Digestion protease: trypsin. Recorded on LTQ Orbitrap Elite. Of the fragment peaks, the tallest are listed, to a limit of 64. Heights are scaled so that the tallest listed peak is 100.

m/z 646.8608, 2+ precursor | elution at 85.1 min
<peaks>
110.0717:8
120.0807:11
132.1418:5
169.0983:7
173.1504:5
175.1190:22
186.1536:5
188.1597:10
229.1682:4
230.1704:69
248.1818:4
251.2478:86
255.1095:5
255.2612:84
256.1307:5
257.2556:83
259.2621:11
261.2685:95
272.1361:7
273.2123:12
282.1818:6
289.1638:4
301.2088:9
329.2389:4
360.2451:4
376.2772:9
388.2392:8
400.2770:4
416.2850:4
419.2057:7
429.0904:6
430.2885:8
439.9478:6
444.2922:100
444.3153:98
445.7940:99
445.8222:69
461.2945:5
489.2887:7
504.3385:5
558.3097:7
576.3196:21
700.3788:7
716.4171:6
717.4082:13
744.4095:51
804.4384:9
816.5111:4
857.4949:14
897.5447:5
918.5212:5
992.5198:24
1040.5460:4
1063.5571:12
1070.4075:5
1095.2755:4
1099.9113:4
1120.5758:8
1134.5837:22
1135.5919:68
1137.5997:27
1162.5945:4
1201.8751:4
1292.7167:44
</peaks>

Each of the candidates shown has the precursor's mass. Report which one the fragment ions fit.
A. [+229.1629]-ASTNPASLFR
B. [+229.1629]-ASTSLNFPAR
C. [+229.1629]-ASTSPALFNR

The peptide is [+229.1629]-ASTSPALFNR (C). The counts of b and y ions that match are 7 for A, 8 for B and 11 for C.

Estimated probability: 0.99
Identified fragments: {"230.1704": "whole tag", "744.4095": "b6", "1292.7167": "p", "992.5198": "y9", "175.1190": "y1", "576.3196": "b4", "857.4949": "b7", "717.4082": "y6", "273.2123": "a1", "120.0807": "imm. F", "301.2088": "b1", "804.4384": "y7", "388.2392": "b2", "700.3788": "y6-NH3", "419.2057": "y3-NH3", "272.1361": "y2-NH3", "558.3097": "b4-H2O", "489.2887": "b3", "716.4171": "a6", "461.2945": "a3", "289.1638": "y2", "360.2451": "a2"}